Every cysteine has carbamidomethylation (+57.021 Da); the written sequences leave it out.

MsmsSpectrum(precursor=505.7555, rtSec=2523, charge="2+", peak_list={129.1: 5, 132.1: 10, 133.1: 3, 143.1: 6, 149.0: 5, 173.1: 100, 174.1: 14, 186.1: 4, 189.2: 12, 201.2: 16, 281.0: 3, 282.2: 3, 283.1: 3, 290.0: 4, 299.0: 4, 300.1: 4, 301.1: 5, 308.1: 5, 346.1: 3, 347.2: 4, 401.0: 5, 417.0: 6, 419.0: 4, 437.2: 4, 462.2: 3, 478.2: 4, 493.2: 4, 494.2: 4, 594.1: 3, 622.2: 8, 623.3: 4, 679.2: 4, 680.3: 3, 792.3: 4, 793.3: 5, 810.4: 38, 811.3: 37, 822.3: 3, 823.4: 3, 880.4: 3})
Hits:
- SLGKFCEGL [almost certain, 99%]
Calculated monoisotopic mass: 1009.4903 Da | Error: +6.1 ppm | Share of listed intensity explained: 53% | Bond coverage: 4 of 8 | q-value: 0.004 | Measured neutral mass: 1009.496 Da | Order taken from the database: S1-L2, G3-F5, C6-E7
Fragment ions: y1 (132.1) | a2 (173.1) | y2 (189.2) | b2 (201.2) | y4 (478.2) | y7-H2O (792.3) | y7-NH3 (793.3) | y7 (810.4) | b7 (822.3)

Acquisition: The sample was taken from Sus scrofa domesticus. The study asks which proteins in seminal plasma extracellular vesicles relate to sperm motility in boars. Eight Duroc boars were split into high and low sperm motility groups (four each), and vesicle proteomes were compared by label-free LC-MS/MS alongside whole-transcriptome sequencing. Conditions of this sample: strain: Duroc; material: seminal plasma extracellular vesicles; method: nano-LC C18, Orbitrap Fusion Lumos, positive mode, data-dependent acquisition. Proteolytic enzyme: trypsin. Ion dissociation was performed by HCD. MS2 resolution: low (0.5 m/z tolerance).